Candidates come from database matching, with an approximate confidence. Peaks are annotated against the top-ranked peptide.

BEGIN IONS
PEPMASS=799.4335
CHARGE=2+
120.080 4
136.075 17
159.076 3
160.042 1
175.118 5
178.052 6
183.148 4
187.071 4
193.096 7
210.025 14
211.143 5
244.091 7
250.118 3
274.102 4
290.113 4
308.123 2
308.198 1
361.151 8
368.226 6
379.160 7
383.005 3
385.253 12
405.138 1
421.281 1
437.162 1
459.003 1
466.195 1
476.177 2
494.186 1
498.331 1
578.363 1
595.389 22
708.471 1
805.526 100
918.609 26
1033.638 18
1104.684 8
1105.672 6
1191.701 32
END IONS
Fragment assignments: [(136.075, "imm(Y)"), (159.076, "a2"), (175.118, "y1"), (183.148, "internal LP-CO"), (187.071, "b2"), (211.143, "internal LP"), (244.091, "b3"), (274.102, "internal SAD"), (290.113, "internal GYS-H2O"), (308.123, "internal GYS"), (308.198, "internal PLP"), (368.226, "y3-NH3"), (379.160, "internal GYSA"), (385.253, "y3"), (421.281, "internal LPLP"), (437.162, "internal YSAD"), (466.195, "a5"), (476.177, "b5-H2O"), (494.186, "b5"), (578.363, "y5-NH3"), (595.389, "y5"), (708.471, "y6"), (805.526, "y7"), (918.609, "y8"), (1033.638, "y9"), (1104.684, "y10"), (1191.701, "y11")]
Peptide call: ADGYSADLPLPLPIR
Conf.: 99%
Calculated monoisotopic mass: 1596.8512 Da
Explained intensity: 84%
Protein match: Desmocollin-3 (DSC3, Q14574)
Measured neutral mass: 1596.852 Da
Order not fixed by the main ion series: A1-D2, P11-L12, P13-I14

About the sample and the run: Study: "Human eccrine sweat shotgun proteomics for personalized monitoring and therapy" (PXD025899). The sample under study is from Homo sapiens. Sample details: material: eccrine sweat; clinical group: healthy. The peptides result from digestion with trypsin. The instrument was Q Exactive Plus. Fragment peaks have been charge-reduced to 1+ wherever their charge could be determined.